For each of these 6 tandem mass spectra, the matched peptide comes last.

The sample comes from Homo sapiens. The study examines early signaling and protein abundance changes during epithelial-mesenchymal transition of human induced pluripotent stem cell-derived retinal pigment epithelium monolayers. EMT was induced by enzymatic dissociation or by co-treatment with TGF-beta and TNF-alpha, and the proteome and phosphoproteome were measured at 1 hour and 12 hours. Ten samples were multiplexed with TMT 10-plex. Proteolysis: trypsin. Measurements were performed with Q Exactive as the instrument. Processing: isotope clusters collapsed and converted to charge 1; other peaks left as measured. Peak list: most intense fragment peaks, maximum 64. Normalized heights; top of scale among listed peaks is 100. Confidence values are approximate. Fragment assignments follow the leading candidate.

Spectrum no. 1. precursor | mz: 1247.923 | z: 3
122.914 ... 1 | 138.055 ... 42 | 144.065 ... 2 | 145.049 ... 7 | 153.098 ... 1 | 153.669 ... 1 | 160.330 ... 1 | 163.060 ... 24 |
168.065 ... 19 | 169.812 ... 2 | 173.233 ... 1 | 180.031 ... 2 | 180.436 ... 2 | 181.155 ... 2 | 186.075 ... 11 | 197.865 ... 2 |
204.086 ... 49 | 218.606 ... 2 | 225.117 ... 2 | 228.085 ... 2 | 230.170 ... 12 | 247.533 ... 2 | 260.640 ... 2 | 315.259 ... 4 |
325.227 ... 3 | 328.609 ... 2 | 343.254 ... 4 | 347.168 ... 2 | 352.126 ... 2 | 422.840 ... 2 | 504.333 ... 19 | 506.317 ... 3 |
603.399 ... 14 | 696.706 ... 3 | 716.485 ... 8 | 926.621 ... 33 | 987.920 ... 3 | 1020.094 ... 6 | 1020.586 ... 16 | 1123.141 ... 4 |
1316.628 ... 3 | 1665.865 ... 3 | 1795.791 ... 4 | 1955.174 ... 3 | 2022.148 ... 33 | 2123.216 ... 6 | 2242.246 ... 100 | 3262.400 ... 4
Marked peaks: 504.333 y2 +QK(+229.16) | 603.399 y3 +V | 716.485 y4 +L | 926.621 y6 +PL | 343.254 b1 +(+229.16)-I | 506.317 b2 +Y | 315.259 a1 | 138.055 ox HexNAc fragment | 144.065 ox HexNAc fragment | 168.065 ox HexNAc-2H2O | 186.075 ox HexNAc-H2O | 204.086 ox HexNAc | 1020.094 Y0++ | 2242.246 Y1 | 230.170 intact tag
Best match: (+229.16)-IYN(+1702.58)WSGYPLLVQK(+229.16)
Confidence: 90%
Other possibilities: nothing close
Elemental formula: C157[13C]8H259N21[15N]2O73
Order not shown by the fragments: N3-Y7, P8-L9, Q12-K13

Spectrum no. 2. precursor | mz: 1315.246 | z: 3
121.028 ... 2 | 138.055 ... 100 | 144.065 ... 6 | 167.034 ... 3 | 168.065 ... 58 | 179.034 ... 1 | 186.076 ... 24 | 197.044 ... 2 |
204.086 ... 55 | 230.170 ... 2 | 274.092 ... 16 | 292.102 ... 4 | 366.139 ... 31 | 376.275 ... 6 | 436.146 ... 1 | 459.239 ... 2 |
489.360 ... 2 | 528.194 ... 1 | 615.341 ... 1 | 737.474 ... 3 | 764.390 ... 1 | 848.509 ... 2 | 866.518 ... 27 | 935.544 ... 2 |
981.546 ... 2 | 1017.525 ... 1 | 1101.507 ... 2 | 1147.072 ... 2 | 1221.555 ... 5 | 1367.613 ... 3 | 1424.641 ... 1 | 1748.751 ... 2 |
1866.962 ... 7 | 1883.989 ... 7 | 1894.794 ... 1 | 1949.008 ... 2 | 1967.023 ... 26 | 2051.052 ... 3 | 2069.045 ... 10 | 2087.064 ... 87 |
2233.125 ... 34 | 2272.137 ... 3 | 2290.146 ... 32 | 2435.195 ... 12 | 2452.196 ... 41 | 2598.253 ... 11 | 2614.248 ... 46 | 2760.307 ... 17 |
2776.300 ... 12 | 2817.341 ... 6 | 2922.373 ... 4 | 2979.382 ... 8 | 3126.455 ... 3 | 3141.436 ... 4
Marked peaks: 376.275 y1 +K(+229.16) | 489.360 y2 +L | 737.474 y4 +TF | 866.518 y5 +E | 981.546 y6 +D | 459.239 b2 +(+229.16)-ND | 615.341 b3 +R | 848.509 y5-H2O | 138.055 ox HexNAc fragment | 144.065 ox HexNAc fragment | 168.065 ox HexNAc-2H2O | 186.076 ox HexNAc-H2O | 204.086 ox HexNAc | 274.092 ox NeuAc-H2O | 292.102 ox NeuAc | 366.139 ox HexHexNAc | 528.194 ox Hex2HexNAc | 1883.989 Y0 | 2087.064 Y1 | 2233.125 Y1+Fuc | 2290.146 Y2 | 2452.196 Y3 | 2614.248 Y4 | 2776.300 Y5 | 230.170 intact tag
Best match: (+229.16)-NDRN(+2059.73)SSDETFLK(+229.16)
Confidence: 90%
Other possibilities: nothing close
Elemental formula: C153[13C]8H261N25[15N]2O85
Order not shown by the fragments: N1-D2, N4-S6, T9-F10

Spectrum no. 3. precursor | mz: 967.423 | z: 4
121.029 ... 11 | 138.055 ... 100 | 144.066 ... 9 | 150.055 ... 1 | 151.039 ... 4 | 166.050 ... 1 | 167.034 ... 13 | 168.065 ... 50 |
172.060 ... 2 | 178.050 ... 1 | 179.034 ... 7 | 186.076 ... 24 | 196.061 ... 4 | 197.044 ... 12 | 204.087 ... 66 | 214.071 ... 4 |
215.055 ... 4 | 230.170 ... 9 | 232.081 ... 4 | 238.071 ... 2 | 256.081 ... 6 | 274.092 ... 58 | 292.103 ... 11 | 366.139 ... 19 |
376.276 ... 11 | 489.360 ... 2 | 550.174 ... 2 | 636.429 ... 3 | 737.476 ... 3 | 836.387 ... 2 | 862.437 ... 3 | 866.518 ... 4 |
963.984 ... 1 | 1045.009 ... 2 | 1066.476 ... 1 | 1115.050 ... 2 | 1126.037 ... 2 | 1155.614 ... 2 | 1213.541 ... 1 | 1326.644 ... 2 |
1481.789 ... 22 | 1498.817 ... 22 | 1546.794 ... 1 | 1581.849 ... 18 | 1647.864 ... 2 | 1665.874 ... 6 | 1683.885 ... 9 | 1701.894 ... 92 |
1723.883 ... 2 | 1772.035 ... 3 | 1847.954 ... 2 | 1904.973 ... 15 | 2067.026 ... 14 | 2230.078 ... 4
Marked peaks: 376.276 y1 +K(+229.16) | 489.360 y2 +L | 636.429 y3 +F | 737.476 y4 +T | 866.518 y5 +E | 1155.614 y8 +SSD | 138.055 ox HexNAc fragment | 144.066 ox HexNAc fragment | 168.065 ox HexNAc-2H2O | 186.076 ox HexNAc-H2O | 204.087 ox HexNAc | 274.092 ox NeuAc-H2O | 292.103 ox NeuAc | 366.139 ox HexHexNAc | 1115.050 Y4++ | 1498.817 Y0 | 1701.894 Y1 | 1847.954 Y1+Fuc | 1904.973 Y2 | 2067.026 Y3 | 230.170 intact tag
Best match: (+229.16)-NSSDETFLK(+229.16) with an N-glycan of about 2368 Da, composition not settled
Confidence: 90%
Other possibilities: nothing close

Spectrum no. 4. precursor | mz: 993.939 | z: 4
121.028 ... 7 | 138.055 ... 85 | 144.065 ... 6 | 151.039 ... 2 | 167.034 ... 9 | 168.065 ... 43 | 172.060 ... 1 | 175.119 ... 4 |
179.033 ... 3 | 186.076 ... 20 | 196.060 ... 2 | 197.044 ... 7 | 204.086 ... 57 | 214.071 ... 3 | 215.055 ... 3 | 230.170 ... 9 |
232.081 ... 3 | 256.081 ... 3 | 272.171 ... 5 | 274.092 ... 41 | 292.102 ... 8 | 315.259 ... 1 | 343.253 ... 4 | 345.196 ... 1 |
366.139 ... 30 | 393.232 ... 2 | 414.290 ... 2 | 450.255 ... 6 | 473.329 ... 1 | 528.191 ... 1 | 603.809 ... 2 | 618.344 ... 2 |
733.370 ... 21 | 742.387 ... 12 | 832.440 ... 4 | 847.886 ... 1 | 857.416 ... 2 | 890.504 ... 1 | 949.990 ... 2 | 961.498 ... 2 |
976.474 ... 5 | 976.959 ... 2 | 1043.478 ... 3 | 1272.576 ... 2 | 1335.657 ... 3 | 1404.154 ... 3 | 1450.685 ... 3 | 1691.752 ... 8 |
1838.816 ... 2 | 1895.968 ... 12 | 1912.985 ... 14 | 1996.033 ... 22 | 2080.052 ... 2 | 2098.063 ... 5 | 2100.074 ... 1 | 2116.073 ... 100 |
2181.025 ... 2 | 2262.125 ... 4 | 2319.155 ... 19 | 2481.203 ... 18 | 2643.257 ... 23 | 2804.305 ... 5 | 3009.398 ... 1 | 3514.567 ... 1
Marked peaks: 175.119 y1 +R | 742.387 y5 | 857.416 y6 +D | 1043.478 y8 +GE | 1272.576 y10 +TQ | 343.253 b1 +(+229.16)-L | 414.290 b2 +A | 315.259 a1 | 138.055 ox HexNAc fragment | 144.065 ox HexNAc fragment | 168.065 ox HexNAc-2H2O | 186.076 ox HexNAc-H2O | 204.086 ox HexNAc | 274.092 ox NeuAc-H2O | 292.102 ox NeuAc | 366.139 ox HexHexNAc | 528.191 ox Hex2HexNAc | 1912.985 Y0 | 2116.073 Y1 | 2262.125 Y1+Fuc | 2319.155 Y2 | 2481.203 Y3 | 2643.257 Y4 | 230.170 intact tag
Best match: (+229.16)-LAN(+2059.73)LTQGEDQYYLR
Confidence: 90%
Other possibilities: nothing close
Elemental formula: C161[13C]4H263N26[15N]O84
Order not shown by the fragments: N3-L4, T5-Q6, G7-E8, Q10-L13

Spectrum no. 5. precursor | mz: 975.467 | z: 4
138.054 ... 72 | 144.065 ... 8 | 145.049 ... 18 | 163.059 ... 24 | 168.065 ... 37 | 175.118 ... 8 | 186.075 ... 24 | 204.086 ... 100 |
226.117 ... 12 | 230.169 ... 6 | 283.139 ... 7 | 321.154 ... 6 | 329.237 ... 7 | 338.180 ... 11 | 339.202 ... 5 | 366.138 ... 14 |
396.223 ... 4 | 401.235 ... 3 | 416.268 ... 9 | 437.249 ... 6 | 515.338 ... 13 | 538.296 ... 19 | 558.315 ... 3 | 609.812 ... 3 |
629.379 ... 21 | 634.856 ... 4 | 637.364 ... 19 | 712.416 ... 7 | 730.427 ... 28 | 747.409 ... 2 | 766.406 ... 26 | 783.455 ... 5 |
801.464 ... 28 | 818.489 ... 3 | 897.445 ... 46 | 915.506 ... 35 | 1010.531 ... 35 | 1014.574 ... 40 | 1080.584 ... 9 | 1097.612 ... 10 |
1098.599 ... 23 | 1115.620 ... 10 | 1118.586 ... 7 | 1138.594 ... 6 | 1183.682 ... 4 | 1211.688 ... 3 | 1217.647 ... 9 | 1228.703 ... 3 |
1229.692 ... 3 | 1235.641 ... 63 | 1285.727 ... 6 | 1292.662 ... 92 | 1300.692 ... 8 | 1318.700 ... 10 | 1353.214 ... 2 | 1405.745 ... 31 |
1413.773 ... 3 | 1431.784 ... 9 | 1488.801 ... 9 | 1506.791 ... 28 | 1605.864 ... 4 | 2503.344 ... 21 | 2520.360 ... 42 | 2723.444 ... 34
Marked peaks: 175.118 y1 +R | 338.180 y2 +Y | 437.249 y3 +V | 538.296 y4 +T | 637.364 y5 +V | 766.406 y6 +E | 897.445 y7 +M | 1010.531 y8 +L | 1138.594 y9 +Q | 1235.641 y10 +P | 1292.662 y11 +G | 1405.745 y12 +L | 1506.791 y13 +T | 1605.864 y14 +V | 329.237 b1 +(+229.16)-V | 416.268 b2 +S | 515.338 b3 +V | 629.379 b4 +N | 730.427 b5 +T | 801.464 b6 +A | 915.506 b7 +N | 1014.574 b8 +V | 1115.620 b9 +T | 1228.703 b10 +L | 1285.727 b11 +G | 321.154 y2-NH3 | 609.812 y10-NH3++ | 712.416 b5-H2O | 783.455 b6-H2O | 1097.612 b9-H2O | 1098.599 b9-NH3 | 1211.688 b10-NH3 | 138.054 ox HexNAc fragment | 144.065 ox HexNAc fragment | 168.065 ox HexNAc-2H2O | 186.075 ox HexNAc-H2O | 204.086 ox HexNAc | 366.138 ox HexHexNAc | 2520.360 Y0 | 2723.444 Y1 | 226.117 int. PQ | 283.139 int. GPQ | 339.202 int. PQL | 396.223 int. LGPQ | 230.169 intact tag
Best match: (+229.16)-VSVNTAN(+1378.48)VTLGPQLMEVTVYR
Confidence: 90%
Other possibilities: nothing close
Elemental formula: C160[13C]4H273N30[15N]O74S
Order not shown by the fragments: none

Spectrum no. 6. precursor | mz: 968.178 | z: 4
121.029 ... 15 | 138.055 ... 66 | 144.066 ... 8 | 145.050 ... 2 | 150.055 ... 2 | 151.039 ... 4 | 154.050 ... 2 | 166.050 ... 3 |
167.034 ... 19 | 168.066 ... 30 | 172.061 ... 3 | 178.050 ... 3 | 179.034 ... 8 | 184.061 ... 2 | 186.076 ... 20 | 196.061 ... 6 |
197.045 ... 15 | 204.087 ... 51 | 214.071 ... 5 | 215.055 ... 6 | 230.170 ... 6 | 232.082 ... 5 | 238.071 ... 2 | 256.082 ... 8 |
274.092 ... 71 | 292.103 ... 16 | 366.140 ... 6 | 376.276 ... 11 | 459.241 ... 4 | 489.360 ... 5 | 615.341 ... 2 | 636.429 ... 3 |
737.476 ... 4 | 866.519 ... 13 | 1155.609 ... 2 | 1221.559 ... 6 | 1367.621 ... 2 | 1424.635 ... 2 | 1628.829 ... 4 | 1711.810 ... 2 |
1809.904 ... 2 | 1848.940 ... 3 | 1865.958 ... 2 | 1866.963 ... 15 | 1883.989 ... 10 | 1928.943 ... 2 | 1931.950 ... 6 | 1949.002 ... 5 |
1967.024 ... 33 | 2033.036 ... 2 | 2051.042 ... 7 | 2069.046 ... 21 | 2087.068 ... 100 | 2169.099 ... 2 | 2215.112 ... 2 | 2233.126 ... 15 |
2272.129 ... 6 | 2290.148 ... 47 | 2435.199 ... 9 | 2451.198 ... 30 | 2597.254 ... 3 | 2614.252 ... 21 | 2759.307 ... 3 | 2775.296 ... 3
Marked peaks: 376.276 y1 +K(+229.16) | 489.360 y2 +L | 636.429 y3 +F | 737.476 y4 +T | 866.519 y5 +E | 1155.609 y8 +SSD | 459.241 b2 +(+229.16)-ND | 615.341 b3 +R | 138.055 ox HexNAc fragment | 144.066 ox HexNAc fragment | 168.066 ox HexNAc-2H2O | 186.076 ox HexNAc-H2O | 204.087 ox HexNAc | 274.092 ox NeuAc-H2O | 292.103 ox NeuAc | 366.140 ox HexHexNAc | 1883.989 Y0 | 2087.068 Y1 | 2233.126 Y1+Fuc | 2290.148 Y2 | 2614.252 Y4 | 230.170 intact tag
Best match: (+229.16)-NDRN(+1985.70)SSDETFLK(+229.16)
Confidence: 90%
Other possibilities: nothing close
Elemental formula: C150[13C]8H255N25[15N]2O83
Order not shown by the fragments: N1-D2, S5-D7